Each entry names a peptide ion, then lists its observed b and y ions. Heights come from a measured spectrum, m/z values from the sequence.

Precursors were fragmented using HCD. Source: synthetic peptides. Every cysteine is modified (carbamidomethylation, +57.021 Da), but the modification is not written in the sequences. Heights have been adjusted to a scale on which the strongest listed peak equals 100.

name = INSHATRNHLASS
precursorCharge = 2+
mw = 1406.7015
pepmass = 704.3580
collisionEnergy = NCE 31
mz[193.082] = 3 <y2>; mz[228.134] = 6 <b2>; mz[377.203] = 6 <y4>; mz[452.225] = 6 <b4>;
mz[514.262] = 6 <y5>; mz[516.260] = 100 <b9++>; mz[523.262] = 6 <b5>; mz[547.279] = 16 <y10++>;
mz[572.802] = 77 <b10++>; mz[590.794] = 26 <y11++>; mz[608.321] = 90 <b11++>; mz[647.816] = 23 <y12++>;
mz[651.837] = 35 <b12++>; mz[780.411] = 6 <b7>; mz[784.406] = 6 <y7>; mz[885.454] = 16 <y8>;
mz[894.454] = 13 <b8>; mz[956.491] = 29 <y9>; mz[1031.513] = 16 <b9>; mz[1093.550] = 6 <y10>;
mz[1180.582] = 6 <y11>

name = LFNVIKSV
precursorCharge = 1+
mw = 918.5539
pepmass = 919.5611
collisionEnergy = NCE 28
mz[261.160] = 8 <b2>; mz[333.213] = 37 <y3>; mz[375.203] = 76 <b3>; mz[474.271] = 100 <b4>;
mz[545.366] = 4 <y5>; mz[587.355] = 33 <b5>; mz[659.409] = 7 <y6>; mz[715.450] = 4 <b6>;
mz[802.482] = 30 <b7>; mz[806.477] = 2 <y7>

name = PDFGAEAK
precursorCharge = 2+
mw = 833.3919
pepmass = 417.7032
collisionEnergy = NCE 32
mz[147.113] = 37 <y1>; mz[213.087] = 71 <b2>; mz[218.150] = 65 <y2>; mz[311.663] = 1 <y6++>;
mz[347.193] = 15 <y3>; mz[360.155] = 9 <b3>; mz[417.177] = 6 <b4>; mz[418.230] = 12 <y4>;
mz[475.251] = 43 <y5>; mz[488.214] = 8 <b5>; mz[617.257] = 7 <b6>; mz[622.320] = 72 <y6>;
mz[688.294] = 1 <b7>; mz[737.346] = 100 <y7>

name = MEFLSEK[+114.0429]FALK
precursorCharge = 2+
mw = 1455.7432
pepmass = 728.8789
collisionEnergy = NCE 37
mz[147.113] = 12 <y1>; mz[260.197] = 9 <y2>; mz[261.090] = 100 <b2>; mz[331.234] = 11 <y3>;
mz[408.159] = 27 <b3>; mz[468.761] = 2 <y7++>; mz[478.302] = 22 <y4>; mz[525.303] = 1 <y8++>;
mz[720.440] = 14 <y5>; mz[849.483] = 11 <y6>; mz[936.515] = 49 <y7>; mz[1049.599] = 17 <y8>;
mz[1196.667] = 11 <y9>; mz[1325.710] = 2 <y10>

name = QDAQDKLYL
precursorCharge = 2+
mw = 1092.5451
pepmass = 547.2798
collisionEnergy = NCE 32
mz[132.102] = 81 <y1>; mz[244.093] = 37 <b2>; mz[295.165] = 100 <y2>; mz[315.130] = 35 <b3>;
mz[481.733] = 9 <b8++>; mz[536.344] = 12 <y4>; mz[558.215] = 7 <b5>; mz[651.371] = 23 <y5>;
mz[686.310] = 9 <b6>; mz[779.430] = 7 <y6>; mz[850.467] = 16 <y7>

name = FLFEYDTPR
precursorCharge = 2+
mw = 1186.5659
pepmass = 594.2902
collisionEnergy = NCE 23
mz[261.160] = 45 <b2>; mz[272.172] = 4 <y2>; mz[373.219] = 6 <y3>; mz[408.228] = 8 <b3>;
mz[464.214] = 26 <y7++>; mz[488.246] = 11 <y4>; mz[520.756] = 4 <y8++>; mz[537.271] = 7 <b4>;
mz[651.310] = 30 <y5>; mz[700.334] = 2 <b5>; mz[780.352] = 29 <y6>; mz[815.361] = 2 <b6>;
mz[916.409] = 2 <b7>; mz[927.421] = 100 <y7>; mz[1040.505] = 5 <y8>

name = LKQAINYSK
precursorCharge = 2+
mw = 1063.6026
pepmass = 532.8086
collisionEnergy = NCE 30
mz[147.113] = 69 <y1>; mz[234.145] = 34 <y2>; mz[242.186] = 19 <b2>; mz[348.190] = 14 <y6++>;
mz[370.245] = 16 <b3>; mz[397.208] = 12 <y3>; mz[476.267] = 16 <y8++>; mz[511.251] = 37 <y4>;
mz[554.366] = 10 <b5>; mz[624.335] = 22 <y5>; mz[668.409] = 18 <b6>; mz[695.372] = 51 <y6>;
mz[823.431] = 100 <y7>; mz[918.504] = 20 <b8>; mz[951.526] = 10 <y8>